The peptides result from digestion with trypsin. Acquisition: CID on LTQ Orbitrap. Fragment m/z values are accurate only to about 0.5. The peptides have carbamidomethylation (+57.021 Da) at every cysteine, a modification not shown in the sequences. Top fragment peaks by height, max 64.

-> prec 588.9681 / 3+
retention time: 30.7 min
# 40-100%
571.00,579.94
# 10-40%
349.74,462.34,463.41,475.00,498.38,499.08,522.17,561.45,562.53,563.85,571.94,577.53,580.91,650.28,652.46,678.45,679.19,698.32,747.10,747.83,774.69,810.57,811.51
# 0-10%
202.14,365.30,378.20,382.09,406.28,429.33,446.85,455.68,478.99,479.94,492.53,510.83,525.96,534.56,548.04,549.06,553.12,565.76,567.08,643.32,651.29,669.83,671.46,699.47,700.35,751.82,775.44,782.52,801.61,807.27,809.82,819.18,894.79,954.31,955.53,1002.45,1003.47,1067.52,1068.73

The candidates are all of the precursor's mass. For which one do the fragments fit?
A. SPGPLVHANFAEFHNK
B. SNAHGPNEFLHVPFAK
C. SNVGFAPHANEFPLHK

B
The number of matched b and y ions is 3 for A, 22 for B and 7 for C.

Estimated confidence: very high, 99%
Fragment matches:
| m/z | ion |
|---|---|
| 365.30 | y(3) +FAK |
| 462.34 | y(4) +P |
| 561.45 | y(5) +V |
| 698.32 | y(6) +H |
| 349.74 | y(6)²⁺ |
| 406.28 | y(7)²⁺ +L |
| 479.94 | y(8)²⁺ +F |
| 747.10 | y(13)²⁺ |
| 498.38 | y(13)³⁺ |
| 782.52 | y(14)²⁺ +A |
| 522.17 | y(14)³⁺ |
| 202.14 | b(2) +SN |
| 807.27 | b(8) |
| 954.31 | b(9) +F |
| 1067.52 | b(10) +L |
| 652.46 | b(12)²⁺ +HV |
| 774.69 | b(14)²⁺ +PF |
| 650.28 | y(11)²⁺ or a(7) |
| 678.45 | y(12)²⁺ or b(7) |
| 699.47 | y(6) isotope |